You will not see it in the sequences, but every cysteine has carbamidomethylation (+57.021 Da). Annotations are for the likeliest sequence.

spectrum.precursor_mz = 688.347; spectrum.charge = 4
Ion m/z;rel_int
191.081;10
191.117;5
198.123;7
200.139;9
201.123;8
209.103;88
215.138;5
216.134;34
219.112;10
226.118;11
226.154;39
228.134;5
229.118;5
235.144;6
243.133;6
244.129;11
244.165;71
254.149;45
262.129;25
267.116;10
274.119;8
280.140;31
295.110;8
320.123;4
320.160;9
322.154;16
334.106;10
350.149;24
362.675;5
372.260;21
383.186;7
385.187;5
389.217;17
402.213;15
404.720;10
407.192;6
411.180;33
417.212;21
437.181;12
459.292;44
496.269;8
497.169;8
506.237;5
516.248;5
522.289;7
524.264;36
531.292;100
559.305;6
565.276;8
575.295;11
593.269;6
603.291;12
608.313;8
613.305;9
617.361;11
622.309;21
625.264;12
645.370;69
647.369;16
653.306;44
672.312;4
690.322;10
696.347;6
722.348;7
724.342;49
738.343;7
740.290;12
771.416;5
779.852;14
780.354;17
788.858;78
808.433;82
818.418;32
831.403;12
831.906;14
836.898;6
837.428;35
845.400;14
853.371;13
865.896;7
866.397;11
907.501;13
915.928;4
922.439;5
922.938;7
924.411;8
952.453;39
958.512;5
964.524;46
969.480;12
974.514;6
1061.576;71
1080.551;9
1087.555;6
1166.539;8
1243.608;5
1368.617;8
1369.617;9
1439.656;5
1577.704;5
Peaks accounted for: 244.165: y2 | 372.260: y3 | 459.292: y4 | 645.370: y5 | 808.433: y6 | 404.720: y6^2 | 907.501: y7 | 964.524: y8 | 1061.576: y9 | 531.292: y9^2 | 209.103: b2 | 280.140: b3 | 411.180: b4 | 524.264: b5 | 653.306: b6 | 724.342: b7 | 362.675: b7^2 | 837.428: b8 | 952.453: b9 | 1080.551: b10 | 1243.608: b11 | 622.309: b11^2 | 788.858: b14^2 | 845.400: b15^2 | 922.439: b17^2 | 226.154: y2-H2O | 522.289: y9-H2O^2 | 262.129: b3-H2O | 613.305: b11-H2O^2 | 779.852: b14-H2O^2 | 383.186: a4 | 496.269: a5 | 696.347: a7 | 198.123: SK-H2O internal | 201.123: LD-CO internal | 215.138: LE-CO internal | 216.134: SK internal | 229.118: LD internal | 243.133: LE internal | 244.129: DK internal | 254.149: PGV internal | 267.116: YM-CO internal | 274.119: WS internal | 295.110: YM internal | 320.160: GVY internal | 322.154: YW-CO internal | 334.106: MSD internal | 350.149: YW internal | 402.213: WSK internal | 407.192: DKY internal | 417.212: PGVY internal | 437.181: YWS internal | 497.169: YMSD internal | 506.237: GVYW internal | 565.276: YWSK internal | 603.291: PGVYW internal | 690.322: PGVYWS internal | 780.354: b14-H2O^2 iso1 | 922.938: b17^2 iso1
Interpretation: HAAMLEALDKYMSDIPGVYWSKPK
Estimated probability: 99%
Mods: none
Formula: C126H192N30O35S2
Monoisotopic mass: 2749.3608 Da
Explained intensity: 80%
Protein: Aminotransferase, class I (COPRO5265_0556, B5Y814)
Taxon: Coprothermobacter proteolyticus
Order taken from the database: H1-A2, M12-D14, P23-K24

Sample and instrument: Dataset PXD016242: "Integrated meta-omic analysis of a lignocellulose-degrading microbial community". Recorded for this sample: organism: SEM1b microbial consortium (Ruminiclostridium thermocellum, Coprothermobacter proteolyticus, Methanothermobacter thermautotrophicus and others); material: cells from culture; medium: spruce cellulose medium; time: 18 h. Protease: trypsin. Setup: Q Exactive, HCD.